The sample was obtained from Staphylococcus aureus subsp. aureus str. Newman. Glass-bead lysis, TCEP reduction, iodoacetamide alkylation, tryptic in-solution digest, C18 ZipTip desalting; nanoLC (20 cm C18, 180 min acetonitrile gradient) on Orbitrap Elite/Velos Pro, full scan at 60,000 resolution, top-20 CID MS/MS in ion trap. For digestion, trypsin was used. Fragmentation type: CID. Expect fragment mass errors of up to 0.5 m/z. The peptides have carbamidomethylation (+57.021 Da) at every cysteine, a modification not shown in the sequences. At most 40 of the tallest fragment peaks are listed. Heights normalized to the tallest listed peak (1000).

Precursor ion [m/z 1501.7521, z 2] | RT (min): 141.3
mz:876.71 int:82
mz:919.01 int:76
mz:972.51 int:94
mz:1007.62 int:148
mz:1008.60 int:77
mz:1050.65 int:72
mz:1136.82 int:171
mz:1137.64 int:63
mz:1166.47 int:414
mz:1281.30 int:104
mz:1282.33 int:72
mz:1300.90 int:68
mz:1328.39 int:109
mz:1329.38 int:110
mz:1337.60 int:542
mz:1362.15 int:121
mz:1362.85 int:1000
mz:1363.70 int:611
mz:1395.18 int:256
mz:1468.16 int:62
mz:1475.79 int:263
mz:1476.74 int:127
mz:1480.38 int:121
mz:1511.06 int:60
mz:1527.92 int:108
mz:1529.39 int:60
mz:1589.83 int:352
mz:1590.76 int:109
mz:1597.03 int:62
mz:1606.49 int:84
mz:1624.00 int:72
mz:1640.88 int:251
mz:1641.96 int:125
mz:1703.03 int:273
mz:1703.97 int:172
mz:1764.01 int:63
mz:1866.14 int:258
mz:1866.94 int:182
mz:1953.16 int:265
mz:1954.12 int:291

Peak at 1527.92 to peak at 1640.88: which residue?
Subtraction gives 112.96, which matches the residue mass of leucine or isoleucine (L/I) (113.08).

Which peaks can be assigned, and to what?
876.71: y7 | 1007.62: y8 +M | 1136.82: y9 +E | 1362.85: y11 +PE | 1475.79: y12 +L | 1589.83: y13 +N | 1703.03: y14 +L | 1866.14: y15 +Y | 1953.16: y16 +S | 1166.47: y19++ +K(+8)EL | 1337.60: y23++ | 1395.18: y24++ +D | 1050.65: b10 | 1300.90: b12 +SY | 1527.92: b14 +LN | 1640.88: b15 +L | 1511.06: b14-NH3 | 1624.00: b15-NH3 | 1328.39: b24++ or y23-H2O++ | 1008.60: y8 iso1 | 1363.70: y11 iso1 | 1476.74: y12 iso1 | 1590.76: y13 iso1 | 1641.96: b15 iso1 | 1703.97: y14 iso1 | 1954.12: y16 iso1

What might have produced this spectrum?
TLDIGGDK(+8)ELSYLNLPEEMNPFLGYR(+10) (prob. 0.99)